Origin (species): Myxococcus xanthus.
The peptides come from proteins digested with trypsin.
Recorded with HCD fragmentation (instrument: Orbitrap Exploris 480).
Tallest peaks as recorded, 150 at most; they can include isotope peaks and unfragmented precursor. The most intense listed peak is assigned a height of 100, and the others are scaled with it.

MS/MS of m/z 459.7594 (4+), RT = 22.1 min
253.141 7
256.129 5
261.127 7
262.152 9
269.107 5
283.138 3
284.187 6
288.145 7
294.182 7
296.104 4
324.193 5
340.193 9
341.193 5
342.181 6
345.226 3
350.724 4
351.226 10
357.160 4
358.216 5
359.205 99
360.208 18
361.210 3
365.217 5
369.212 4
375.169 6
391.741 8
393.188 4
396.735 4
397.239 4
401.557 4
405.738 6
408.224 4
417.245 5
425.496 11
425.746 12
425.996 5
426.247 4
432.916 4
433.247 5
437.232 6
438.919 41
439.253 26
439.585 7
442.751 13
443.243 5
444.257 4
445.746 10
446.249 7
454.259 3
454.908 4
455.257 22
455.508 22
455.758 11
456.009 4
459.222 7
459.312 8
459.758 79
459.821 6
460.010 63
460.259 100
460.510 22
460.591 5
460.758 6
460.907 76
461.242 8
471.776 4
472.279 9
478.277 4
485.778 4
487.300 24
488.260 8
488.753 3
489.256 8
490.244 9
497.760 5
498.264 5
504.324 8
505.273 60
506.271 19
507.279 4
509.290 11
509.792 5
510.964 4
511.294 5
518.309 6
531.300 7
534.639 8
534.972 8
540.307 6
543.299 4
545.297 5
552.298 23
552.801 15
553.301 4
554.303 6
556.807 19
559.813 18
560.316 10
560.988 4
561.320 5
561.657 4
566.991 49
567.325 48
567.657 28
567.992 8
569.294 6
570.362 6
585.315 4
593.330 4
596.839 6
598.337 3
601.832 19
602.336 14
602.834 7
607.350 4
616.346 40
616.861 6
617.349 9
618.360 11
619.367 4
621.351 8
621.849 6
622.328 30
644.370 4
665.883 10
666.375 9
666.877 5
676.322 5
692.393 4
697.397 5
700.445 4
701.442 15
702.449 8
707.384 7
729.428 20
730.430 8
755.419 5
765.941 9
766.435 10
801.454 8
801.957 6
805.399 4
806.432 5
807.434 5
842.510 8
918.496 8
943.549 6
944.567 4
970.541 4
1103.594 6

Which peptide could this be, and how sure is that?
HPASLKVC(+57.02)TLLEKPSR
Match confidence: 0.99

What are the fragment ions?
262.152	y2 +SR
359.205	y3 +P
487.300	y4 +K
616.346	y5 +E
729.428	y6 +L
365.217	y6²⁺
842.510	y7 +L
943.549	y8 +T
472.279	y8²⁺
1103.594	y9 +C(+57.02)
552.298	y9²⁺
601.832	y10²⁺ +V
401.557	y10³⁺
665.883	y11²⁺ +K
444.257	y11³⁺
765.941	y13²⁺ +SL
510.964	y13³⁺
801.454	y14²⁺ +A
534.639	y14³⁺
566.991	y15³⁺ +P
425.496	y15⁴⁺
393.188	b4
497.760	b9²⁺
554.303	b10²⁺ +L
341.193	y3-H2O
342.181	y3-NH3
598.337	y5-H2O
543.299	y9-H2O²⁺
593.330	y10-NH3²⁺
288.145	b3-H2O
488.260	b5-H2O
358.216	b7-H2O²⁺
488.753	b9-H2O²⁺
489.256	b9-NH3²⁺
545.297	b10-H2O²⁺
455.257	precursor-H2O⁴⁺
455.508	precursor-NH3⁴⁺
459.758	precursor⁴⁺
256.129	internal PAS
357.160	internal C(+57.02)TL-H2O
369.212	internal PASL
375.169	internal C(+57.02)TL
360.208	y3 iso1
361.210	y3 iso2
425.746	y15⁴⁺ iso1
425.996	y15⁴⁺ iso2
426.247	y15⁴⁺ iso3
455.758	precursor-NH3⁴⁺ iso1
456.009	precursor-NH3⁴⁺ iso2
460.010	precursor⁴⁺ iso1
460.259	precursor⁴⁺ iso2
460.510	precursor⁴⁺ iso3
498.264	b9²⁺ iso1
511.294	y13³⁺ iso1
534.972	y14³⁺ iso1
552.801	y9²⁺ iso1
553.301	y9²⁺ iso2
567.325	y15³⁺ iso1
567.657	y15³⁺ iso2
567.992	y15³⁺ iso3
602.336	y10²⁺ iso1
602.834	y10²⁺ iso2
617.349	y5 iso1
730.430	y6 iso1
801.957	y14²⁺ iso1